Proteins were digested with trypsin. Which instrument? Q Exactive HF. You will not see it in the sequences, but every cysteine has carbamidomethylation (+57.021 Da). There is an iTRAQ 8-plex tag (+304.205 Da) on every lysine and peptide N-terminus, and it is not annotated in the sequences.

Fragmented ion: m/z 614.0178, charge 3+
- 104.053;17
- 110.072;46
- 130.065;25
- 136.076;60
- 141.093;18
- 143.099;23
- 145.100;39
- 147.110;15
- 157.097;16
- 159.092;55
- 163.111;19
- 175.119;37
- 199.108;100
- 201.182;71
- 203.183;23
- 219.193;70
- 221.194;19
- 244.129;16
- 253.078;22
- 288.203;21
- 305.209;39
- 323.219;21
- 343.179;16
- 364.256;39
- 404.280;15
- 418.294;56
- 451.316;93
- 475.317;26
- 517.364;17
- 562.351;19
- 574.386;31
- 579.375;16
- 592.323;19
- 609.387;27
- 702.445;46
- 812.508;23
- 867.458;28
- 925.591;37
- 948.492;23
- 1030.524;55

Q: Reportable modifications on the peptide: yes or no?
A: No modifications to list.

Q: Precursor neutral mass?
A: It comes to 1839.032 Da, via (m/z − 1.00728) × 3.

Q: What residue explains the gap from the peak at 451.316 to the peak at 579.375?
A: A difference of 128.059 is observed; it matches glutamine (Q), residue mass 128.059.

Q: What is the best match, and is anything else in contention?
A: LGVQLADEMQK (0.99)

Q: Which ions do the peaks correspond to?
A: y1 (451.316), b1 (418.294), b4 (702.445), tag ion (305.209), b3 (574.386), b2 (475.317), y2-NH3 (562.351), M immonium (104.053), y2 (579.375)